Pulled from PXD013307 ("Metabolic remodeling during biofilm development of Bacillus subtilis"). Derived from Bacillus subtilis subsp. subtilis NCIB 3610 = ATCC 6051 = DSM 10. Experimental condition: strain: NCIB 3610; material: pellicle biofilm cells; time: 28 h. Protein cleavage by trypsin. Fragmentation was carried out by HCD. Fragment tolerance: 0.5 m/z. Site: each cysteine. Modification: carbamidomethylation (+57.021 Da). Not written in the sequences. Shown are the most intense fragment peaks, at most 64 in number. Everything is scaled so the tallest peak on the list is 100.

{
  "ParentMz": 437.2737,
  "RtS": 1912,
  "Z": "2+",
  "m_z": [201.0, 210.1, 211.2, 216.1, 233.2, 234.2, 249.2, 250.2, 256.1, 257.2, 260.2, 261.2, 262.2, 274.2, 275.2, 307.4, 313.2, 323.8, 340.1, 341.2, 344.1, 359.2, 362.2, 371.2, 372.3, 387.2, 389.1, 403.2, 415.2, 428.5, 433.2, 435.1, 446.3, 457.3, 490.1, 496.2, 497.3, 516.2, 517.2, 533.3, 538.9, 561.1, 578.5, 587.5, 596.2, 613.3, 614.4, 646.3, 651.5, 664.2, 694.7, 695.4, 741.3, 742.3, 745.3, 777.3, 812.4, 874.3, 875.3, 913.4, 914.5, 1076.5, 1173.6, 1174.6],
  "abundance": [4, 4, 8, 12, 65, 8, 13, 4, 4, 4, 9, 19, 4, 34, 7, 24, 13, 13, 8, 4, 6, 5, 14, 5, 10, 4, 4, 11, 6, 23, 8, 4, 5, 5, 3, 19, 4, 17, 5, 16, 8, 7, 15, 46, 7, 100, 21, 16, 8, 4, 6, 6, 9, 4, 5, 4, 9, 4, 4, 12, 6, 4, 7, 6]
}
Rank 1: QVLSSVIK (99%)
Formula: C39H72N10O12; Theoretical neutral mass: 872.5331 Da; Error: -0.3 ppm; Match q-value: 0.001
Labelled peaks: {"260.2": "y2", "359.2": "y3", "446.3": "y4", "533.3": "y5", "646.3": "y6", "323.8": "y6++", "745.3": "y7", "516.2": "y5-NH3", "210.1": "b2-H2O", "211.2": "b2-NH3", "596.2": "b6-H2O", "313.2": "a3", "428.5": "precursor-H2O++", "517.2": "y5-NH3 isotope"}